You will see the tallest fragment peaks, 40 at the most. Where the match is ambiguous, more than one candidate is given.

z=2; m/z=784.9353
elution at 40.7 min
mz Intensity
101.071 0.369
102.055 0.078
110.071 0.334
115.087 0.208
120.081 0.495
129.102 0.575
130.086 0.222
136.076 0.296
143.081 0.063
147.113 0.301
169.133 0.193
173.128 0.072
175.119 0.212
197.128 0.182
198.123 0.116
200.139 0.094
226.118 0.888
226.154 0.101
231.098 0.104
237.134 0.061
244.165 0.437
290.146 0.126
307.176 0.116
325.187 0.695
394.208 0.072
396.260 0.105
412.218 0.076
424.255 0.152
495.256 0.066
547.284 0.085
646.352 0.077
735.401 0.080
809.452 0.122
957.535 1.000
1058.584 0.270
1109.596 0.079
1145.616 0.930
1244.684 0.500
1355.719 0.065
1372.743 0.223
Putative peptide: VPQVSTPTLVE[+57.0215]VSR
Confidence in the match: favoured, 70%
Measured neutral mass: 1567.856 Da
Annotation:
175.119  y1
547.284  y4
646.352  y5
957.535  y8
1058.584  y9
1145.616  y10
1244.684  y11
1372.743  y12
735.401  y13^2
197.128  b2
325.187  b3
424.255  b4
1355.719  y12-17
307.176  b3-18
169.133  a2
396.260  a4
198.123  internal PQ-28
226.118  internal PQ
412.218  internal PQVS
101.071  imm. Q

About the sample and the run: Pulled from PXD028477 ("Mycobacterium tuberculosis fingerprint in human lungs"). The study covers Homo sapiens and Mycobacterium tuberculosis H37Rv. Protein cleavage by trypsin. Instrument used: Q Exactive HF-X.